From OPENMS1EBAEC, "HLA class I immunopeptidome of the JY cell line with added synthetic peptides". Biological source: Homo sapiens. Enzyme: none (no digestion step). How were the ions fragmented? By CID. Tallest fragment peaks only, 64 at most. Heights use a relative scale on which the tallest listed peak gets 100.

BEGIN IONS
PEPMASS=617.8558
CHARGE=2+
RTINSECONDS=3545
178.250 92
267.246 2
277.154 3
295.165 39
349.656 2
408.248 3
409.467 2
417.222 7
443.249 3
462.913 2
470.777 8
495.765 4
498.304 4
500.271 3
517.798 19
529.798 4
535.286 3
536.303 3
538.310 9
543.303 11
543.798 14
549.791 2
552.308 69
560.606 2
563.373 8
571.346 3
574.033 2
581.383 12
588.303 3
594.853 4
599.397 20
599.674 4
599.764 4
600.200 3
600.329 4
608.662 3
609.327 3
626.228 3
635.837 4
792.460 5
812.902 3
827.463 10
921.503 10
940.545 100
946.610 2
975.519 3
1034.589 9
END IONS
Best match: SLLEKQQIYL
Match confidence: 99%
Mods: none
Molecular formula: C57H95N13O17
Monoisotopic mass: 1233.6969 Da
Mass error: +0.1 ppm
Intensity explained: 59%
Protein: Rho guanine nucleotide exchange factor 18 (ARHGEF18, Q6ZSZ5)
Protein's organism: Homo sapiens
Residues the ladder does not order: S1-L2
Explained peaks: 295.165 is y2, 408.248 is y3, 536.303 is y4, 792.460 is y6, 921.503 is y7, 1034.589 is y8, 517.798 is y8++, 443.249 is b4, 571.346 is b5, 827.463 is b7, 940.545 is b8, 470.777 is b8++, 552.308 is b9++, 277.154 is y2-H2O, 543.303 is b9-H2O++, 543.798 is b9-NH3++, 498.304 is internal KQQI